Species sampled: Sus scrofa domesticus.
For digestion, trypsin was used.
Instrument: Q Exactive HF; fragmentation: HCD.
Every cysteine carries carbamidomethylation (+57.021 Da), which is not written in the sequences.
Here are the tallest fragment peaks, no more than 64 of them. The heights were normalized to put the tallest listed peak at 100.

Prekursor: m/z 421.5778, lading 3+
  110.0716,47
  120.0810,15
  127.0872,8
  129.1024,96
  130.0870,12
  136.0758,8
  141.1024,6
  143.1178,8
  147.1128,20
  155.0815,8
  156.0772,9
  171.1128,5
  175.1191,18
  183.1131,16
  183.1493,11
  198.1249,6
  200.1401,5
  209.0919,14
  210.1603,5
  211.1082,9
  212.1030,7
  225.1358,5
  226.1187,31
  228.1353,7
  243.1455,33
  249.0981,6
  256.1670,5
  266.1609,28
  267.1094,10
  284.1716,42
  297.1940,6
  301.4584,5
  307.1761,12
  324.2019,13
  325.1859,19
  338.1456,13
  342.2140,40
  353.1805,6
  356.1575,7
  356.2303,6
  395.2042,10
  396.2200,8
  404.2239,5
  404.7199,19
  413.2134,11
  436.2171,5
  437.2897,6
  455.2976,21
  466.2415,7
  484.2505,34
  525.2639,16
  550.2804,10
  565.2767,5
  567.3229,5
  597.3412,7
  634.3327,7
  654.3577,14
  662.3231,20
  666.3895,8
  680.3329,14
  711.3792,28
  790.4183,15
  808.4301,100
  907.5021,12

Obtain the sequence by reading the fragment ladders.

The precursor sits at m/z 421.5778 with charge 3+, so the neutral mass is 1261.712 Da.

We read the y series from the C-terminus, starting from water plus a proton (19.018):
y1 147.1128: +128.0950 = K
y2 284.1716: +137.0588 = H
y3 413.2134: +129.0418 = E
y4 484.2505: +71.0371 = A
y5 597.3412: +113.0907 = L/I
y6 654.3577: +57.0165 = G
y7 711.3792: +57.0215 = G
y8 808.4301: +97.0509 = P
y9 907.5021: +99.0720 = V
Last y ion to MH+: 355.22 = a gap (residues unknown)

b series read N-terminus first; origin at a proton (1.007):
b2 228.1353: +227.1280 = a gap that fits A + R, or L/I + N, or Q + V (order open)
b3 356.2303: +128.0950 = K
b4 455.2976: +99.0673 = V
b? 666.3895: +211.0919 = a gap that fits N + P (order open)

Sequence with mass gaps: <227.1280>KVPGGLAEHK. L = Leu or Ile.

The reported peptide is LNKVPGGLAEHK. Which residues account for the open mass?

- LN: calculated 227.127, observed 227.1280
The peptide's calculated mass is 1261.714 Da.

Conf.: 0.99
Fragment assignments: 110.0716 H immonium | 127.0872 int PG-CO | 129.1024 y1-H2O | 130.0870 y1-NH3 | 143.1178 int GL-CO | 147.1128 y1 | 155.0815 int PG | 171.1128 int GL | 200.1401 a2 | 211.1082 b2-NH3 | 212.1030 int PGG | 228.1353 b2 | 243.1455 int NK | 249.0981 int EH-H2O | 266.1609 y2-H2O | 267.1094 int EH | 284.1716 y2 | 325.1859 b7-NH3^2+ | 338.1456 int AEH | 342.2140 int NKV | 356.2303 b3 | 395.2042 y3-H2O | 404.7199 y8^2+ | 413.2134 y3 | 437.2897 b4-H2O | 455.2976 b4 | 466.2415 y4-H2O | 484.2505 y4 | 525.2639 int PGGLAE | 597.3412 y5 | 654.3577 y6 | 666.3895 b7 | 711.3792 y7 | 790.4183 y8-H2O | 808.4301 y8 | 907.5021 y9